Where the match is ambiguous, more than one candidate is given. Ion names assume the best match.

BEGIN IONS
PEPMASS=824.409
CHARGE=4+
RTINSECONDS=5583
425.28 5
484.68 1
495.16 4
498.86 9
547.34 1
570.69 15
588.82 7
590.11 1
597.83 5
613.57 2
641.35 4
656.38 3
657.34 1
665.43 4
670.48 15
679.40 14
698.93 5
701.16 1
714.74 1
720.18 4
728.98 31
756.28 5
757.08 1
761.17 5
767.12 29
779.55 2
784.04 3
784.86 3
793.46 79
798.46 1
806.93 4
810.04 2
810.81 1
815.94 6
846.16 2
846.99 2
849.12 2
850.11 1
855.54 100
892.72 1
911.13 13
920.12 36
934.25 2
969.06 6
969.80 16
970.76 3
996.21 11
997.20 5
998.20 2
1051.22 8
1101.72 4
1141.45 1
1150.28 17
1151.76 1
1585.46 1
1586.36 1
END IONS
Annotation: 855.54 -> y12++, 793.46 -> b11++, 920.12 -> y13++, 728.98 -> b10++, 767.12 -> y17+++, 1150.28 -> y17++, 969.80 -> y14++, 670.48 -> b9-H2O++, 570.69 -> y12+++, 679.40 -> y3, 911.13 -> y13-H2O++, 498.86 -> b6++, 1051.22 -> y15++, 425.28 -> b5++, 698.93 -> y9++, 756.28 -> y10++, 597.83 -> b8++, 1101.72 -> y16++, 641.35 -> y8++, 806.93 -> y11++, 495.16 -> b2
Potential peptides:
  (tmt)-HQPQEFPTYVEPTN(deam)DEIC(cam)EAFRK(tmt) 95%
Elemental formula: C141[13C]8H222N34[15N]2O46S
Matched intensity: 81%
Cleavages seen: 13 of 22
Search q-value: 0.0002
From protein: Vitamin D-binding protein (GC, Q3MHN5)
Residues: 128-150
Observed mass: 3293.607 Da
Stretches of unproven order: H1-Q2, P3-E5, E16-A20, F21-K23

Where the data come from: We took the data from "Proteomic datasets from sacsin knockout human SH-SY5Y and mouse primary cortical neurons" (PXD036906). The origin of the sample is Mus musculus. Digestion of the proteins employed trypsin. Fragmentation: CID. The fragment scans are low resolution (about ±0.5 m/z).